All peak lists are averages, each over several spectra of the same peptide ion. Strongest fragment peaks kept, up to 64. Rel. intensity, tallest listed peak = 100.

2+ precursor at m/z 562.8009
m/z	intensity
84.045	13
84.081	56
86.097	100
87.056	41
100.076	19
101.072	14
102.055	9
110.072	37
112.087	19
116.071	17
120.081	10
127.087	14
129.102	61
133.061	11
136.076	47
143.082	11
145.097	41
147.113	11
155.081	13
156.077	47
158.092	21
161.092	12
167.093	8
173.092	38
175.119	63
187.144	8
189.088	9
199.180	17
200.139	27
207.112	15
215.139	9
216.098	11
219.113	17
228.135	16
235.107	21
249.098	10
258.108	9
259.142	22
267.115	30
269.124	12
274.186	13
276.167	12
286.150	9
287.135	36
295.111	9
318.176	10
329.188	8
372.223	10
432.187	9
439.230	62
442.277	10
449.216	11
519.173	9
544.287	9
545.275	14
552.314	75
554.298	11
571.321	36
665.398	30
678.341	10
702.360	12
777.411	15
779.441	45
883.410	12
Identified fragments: 156.077 is y1, 883.410 is y7, 267.115 is y2-NH3, 554.298 is parent-NH3++, 84.045 is imm(E-H2O), 84.081 is imm(K-NH3), 86.097 is imm(L/I), 101.072 is imm(Q), 102.055 is imm(E), 110.072 is imm(H)
Peptide matches:
  KLDELIEQH | 0.90
Modifications: none | Chemical formula: C49H81N13O17 | Source protein: Putative ABC transporter periplasmic-binding protein YcjN (ycjN, P76042) | Residues whose order the peaks leave open: K1-L2, D3-Q8

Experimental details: The material is from Escherichia coli. Fragmentation | HCD.